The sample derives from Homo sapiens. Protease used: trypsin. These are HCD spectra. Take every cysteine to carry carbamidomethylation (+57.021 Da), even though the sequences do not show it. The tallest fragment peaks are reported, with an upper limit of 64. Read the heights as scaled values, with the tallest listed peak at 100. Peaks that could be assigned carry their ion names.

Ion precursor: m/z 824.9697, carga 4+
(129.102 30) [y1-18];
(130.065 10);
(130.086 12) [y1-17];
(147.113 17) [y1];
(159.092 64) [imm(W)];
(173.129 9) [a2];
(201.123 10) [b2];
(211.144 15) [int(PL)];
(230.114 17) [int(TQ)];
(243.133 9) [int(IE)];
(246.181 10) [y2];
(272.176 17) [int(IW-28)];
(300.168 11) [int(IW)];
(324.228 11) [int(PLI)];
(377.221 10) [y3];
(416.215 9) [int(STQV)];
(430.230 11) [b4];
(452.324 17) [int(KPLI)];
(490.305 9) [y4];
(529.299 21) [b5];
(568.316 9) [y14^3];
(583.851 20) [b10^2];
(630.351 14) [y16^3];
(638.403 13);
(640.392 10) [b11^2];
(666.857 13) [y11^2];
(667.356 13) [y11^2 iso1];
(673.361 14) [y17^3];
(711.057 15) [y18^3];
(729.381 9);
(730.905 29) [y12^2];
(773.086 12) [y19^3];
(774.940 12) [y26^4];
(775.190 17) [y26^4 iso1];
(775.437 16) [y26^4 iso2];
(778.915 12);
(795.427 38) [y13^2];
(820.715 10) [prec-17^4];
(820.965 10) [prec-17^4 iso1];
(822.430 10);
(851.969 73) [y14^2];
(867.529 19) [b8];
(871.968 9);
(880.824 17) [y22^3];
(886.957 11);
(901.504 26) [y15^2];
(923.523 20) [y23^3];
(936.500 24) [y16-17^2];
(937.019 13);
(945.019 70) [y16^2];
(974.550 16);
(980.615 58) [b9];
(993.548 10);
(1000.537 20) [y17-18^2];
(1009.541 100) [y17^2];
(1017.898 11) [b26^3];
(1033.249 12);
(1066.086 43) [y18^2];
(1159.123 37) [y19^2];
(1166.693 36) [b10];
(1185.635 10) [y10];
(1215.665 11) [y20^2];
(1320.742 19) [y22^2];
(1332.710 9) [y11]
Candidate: LSTQVKPLIWIESVIEKFSHSRVEIMVK (prob. 99%)
Modified residues: none
Formula: C152H250N38O41S
Calculated mass: 3295.8366 Da
Intensity explained: 90%
Organism: Homo sapiens
Order not fixed by the main ion series: L1-S2, T3-Q4, P7-L8, S19-E24